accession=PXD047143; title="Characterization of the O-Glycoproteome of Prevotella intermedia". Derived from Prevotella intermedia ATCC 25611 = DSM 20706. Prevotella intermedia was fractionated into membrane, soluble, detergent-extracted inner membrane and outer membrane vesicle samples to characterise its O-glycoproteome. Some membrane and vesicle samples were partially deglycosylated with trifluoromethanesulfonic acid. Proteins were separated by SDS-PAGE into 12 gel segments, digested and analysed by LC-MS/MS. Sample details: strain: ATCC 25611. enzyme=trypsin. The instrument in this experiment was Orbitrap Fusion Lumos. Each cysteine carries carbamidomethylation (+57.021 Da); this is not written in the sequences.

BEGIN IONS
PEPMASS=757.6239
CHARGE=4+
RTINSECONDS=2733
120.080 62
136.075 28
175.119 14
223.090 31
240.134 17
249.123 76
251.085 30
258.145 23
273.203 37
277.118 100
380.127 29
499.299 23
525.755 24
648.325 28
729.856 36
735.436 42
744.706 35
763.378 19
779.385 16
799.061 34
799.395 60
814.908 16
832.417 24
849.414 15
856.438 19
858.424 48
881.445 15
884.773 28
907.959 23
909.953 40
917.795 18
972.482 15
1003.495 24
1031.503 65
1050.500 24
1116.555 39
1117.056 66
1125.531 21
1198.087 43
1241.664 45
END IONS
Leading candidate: FEVSAVYGLGWGHVFNHRDDLEPINR
Reliability: 90%
Mods: none
Precursor mass error: -4.0 ppm
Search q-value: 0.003
Order not fixed by the main ion series: F1-E2, S4-V6, G8-L9, G10-W11, H13-V14, F15-E22, P23-N25
Explained peaks: [(120.08, "imm(F)"), (136.08, "imm(Y)"), (175.12, "y(1)"), (240.13, "internal VSA-H2O"), (249.12, "a(2)"), (258.15, "internal VSA"), (277.12, "b(2)"), (499.30, "y(4)"), (744.71, "y(19)+++"), (763.38, "y(12)++"), (799.06, "y(20)+++"), (799.40, "y(20)+++ isotope"), (881.45, "y(14)++"), (884.77, "y(23)+++"), (909.95, "y(15)++"), (917.80, "y(24)+++"), (1031.50, "y(17)++"), (1116.56, "y(19)++"), (1117.06, "y(19)++ isotope"), (1198.09, "y(20)++")]